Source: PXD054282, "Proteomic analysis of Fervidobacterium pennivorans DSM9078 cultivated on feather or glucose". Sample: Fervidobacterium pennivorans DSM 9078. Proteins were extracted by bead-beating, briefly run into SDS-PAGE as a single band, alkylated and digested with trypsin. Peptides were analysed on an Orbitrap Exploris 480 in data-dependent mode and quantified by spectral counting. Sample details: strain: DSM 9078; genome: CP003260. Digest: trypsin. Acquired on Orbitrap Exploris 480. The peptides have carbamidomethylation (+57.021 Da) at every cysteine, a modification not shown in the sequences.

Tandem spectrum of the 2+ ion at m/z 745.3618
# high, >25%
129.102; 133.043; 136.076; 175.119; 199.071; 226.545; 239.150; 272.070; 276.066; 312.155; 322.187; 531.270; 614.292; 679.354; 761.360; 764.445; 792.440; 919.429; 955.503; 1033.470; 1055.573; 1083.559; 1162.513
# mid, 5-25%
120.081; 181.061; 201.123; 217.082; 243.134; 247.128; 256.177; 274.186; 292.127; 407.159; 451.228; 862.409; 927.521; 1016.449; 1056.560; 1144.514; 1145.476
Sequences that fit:
1. VRPYYIYQCDL [0.99]
Modifications: only the fixed ones; Cleavages seen: 6 of 10; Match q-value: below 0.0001; Protein match: L-lysine 2,3-aminomutase (Ferpe_0541, H9UAY6); Location: 286-296; Measured neutral mass: 1488.709 Da; Stretches of unproven order: V1-R2, P3-Y5, D10-L11
Labelled peaks:
247.128,y2
407.159,y3
256.177,b2
679.354,b5
792.440,b6
955.503,b7
1083.559,b8
239.150,b2-NH3
764.445,a6
1055.573,a8
133.043,imm(C(cam))
136.076,imm(Y)